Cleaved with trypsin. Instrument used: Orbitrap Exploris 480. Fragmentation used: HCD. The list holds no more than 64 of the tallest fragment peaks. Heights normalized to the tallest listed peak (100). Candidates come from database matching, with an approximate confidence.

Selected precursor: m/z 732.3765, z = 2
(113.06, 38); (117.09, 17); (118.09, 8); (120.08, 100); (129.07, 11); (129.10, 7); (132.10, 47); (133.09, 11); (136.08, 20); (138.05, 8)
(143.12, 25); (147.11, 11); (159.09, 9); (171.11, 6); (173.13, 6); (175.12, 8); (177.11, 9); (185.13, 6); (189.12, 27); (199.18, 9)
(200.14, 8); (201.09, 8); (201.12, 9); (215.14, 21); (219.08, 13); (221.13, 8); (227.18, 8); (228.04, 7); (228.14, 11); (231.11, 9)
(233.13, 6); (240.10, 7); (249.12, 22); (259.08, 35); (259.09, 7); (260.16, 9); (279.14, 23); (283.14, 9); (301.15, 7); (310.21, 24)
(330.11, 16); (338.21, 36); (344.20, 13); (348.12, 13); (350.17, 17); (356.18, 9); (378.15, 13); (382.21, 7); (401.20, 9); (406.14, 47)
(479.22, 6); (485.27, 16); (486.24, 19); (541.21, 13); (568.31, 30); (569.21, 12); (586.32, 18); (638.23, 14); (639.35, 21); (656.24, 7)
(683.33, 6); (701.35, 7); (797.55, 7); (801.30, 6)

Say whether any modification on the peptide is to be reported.
Yes, it has cyclisation to pyroglutamate on the N-terminus and oxidation on M12.

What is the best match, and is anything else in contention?
  [-17.0265]-QLIFTAQTVEAM[+15.9949]I [confident]

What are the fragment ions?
{"imm F": 120.08, "y1": 132.10, "y2-CH4SO": 215.14, "y2": 279.14, "int. TAQ-H2O": 283.14, "int. TAQ": 301.15, "a3": 310.21, "int. EAM[+15.9949]-H2O": 330.11, "b3": 338.21, "int. EAM[+15.9949]": 348.12, "y3": 350.17, "int. TVEA": 401.20, "y4": 479.22, "b4": 485.27, "b5-H2O": 568.31, "b5": 586.32, "b6-H2O": 639.35}

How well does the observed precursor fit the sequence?
We calculate m/z 732.3762, so the error is +0.5 ppm.

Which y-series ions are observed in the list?
y1, y2, y3 and y4.